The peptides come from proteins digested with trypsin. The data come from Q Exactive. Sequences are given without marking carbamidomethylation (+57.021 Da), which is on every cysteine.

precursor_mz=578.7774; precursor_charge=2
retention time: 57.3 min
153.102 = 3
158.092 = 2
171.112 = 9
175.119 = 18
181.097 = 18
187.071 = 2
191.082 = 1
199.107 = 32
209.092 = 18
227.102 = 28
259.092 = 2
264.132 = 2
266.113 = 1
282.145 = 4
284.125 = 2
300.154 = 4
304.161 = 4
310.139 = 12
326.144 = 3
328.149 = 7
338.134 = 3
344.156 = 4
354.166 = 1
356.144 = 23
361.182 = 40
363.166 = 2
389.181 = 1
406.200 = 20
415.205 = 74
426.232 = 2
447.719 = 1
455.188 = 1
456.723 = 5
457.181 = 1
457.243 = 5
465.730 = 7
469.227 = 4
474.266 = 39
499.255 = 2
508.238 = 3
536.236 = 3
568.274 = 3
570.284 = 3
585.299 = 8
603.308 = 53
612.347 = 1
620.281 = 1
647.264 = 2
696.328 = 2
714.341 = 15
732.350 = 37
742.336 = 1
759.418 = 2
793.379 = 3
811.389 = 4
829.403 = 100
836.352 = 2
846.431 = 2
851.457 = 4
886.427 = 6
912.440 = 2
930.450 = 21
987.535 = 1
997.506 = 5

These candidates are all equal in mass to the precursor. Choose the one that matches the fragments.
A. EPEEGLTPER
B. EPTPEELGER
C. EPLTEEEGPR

EPTPEELGER, option B. Per candidate, the matched b and y ions number 6 for A, 12 for B and 5 for C.

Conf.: confident, 99%
Labelled peaks:
158.09: y1-NH3
171.11: internal-LG
175.12: y1
187.07: internal-GE
199.11: a2
209.09: b2-H2O
227.10: b2
259.09: internal-EE
300.15: a3
304.16: y2
310.14: b3-H2O
328.15: b3
338.13: internal-PEE-H2O
344.16: y3-NH3
356.14: internal-PEE
361.18: y3
406.20: y7-H2O++
415.21: y7++
456.72: y8-H2O++
457.24: y4-NH3
465.73: y8++
469.23: internal-PEEL
474.27: y4
536.24: b5-H2O
585.30: y5-H2O
603.31: y5
714.34: y6-H2O
732.35: y6
811.39: y7-H2O
829.40: y7
912.44: y8-H2O
930.45: y8